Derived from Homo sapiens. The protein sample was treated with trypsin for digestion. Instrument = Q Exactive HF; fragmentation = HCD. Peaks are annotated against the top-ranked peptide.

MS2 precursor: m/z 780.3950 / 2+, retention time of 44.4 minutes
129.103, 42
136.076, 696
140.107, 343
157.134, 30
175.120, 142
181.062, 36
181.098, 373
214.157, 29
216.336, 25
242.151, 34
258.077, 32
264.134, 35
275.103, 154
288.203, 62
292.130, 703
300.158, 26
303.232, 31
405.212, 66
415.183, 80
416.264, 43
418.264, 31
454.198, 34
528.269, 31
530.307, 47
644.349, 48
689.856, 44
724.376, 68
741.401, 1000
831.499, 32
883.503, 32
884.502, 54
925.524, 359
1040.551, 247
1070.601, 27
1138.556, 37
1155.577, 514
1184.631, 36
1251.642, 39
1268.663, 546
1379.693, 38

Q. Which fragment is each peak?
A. 175.12 [y1 +R]; 288.20 [y2 +I]; 416.26 [y3 +Q]; 530.31 [y4 +N]; 644.35 [y5 +N]; 741.40 [y6 +P]; 925.52 [y7 +K(prop)]; 1040.55 [y8 +D]; 1155.58 [y9 +D]; 1268.66 [y10 +I]; 292.13 [b2 +YQ]; 405.21 [b3 +I]; 724.38 [y6-NH3]; 1138.56 [y9-NH3]; 1251.64 [y10-NH3]; 1379.69 [y11-NH3]; 689.86 [y11-H2O++]; 275.10 [b2-NH3]; 264.13 [a2]; 214.16 [int QI-CO]; 242.15 [int QI]; 300.16 [int DK(prop)]; 415.18 [int DDK(prop)]; 528.27 [int IDDK(prop)]; 136.08 [immonium Y]

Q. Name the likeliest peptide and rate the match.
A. YQIDDK(prop)PNNQIR (confidence 90%)

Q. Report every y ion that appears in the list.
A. y1, y2, y3, y4, y5, y6, y7, y8, y9 and y10.

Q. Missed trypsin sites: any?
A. No missed cleavages.

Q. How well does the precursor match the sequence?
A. The deviation from the calculated m/z of 780.3943 is +0.9 ppm.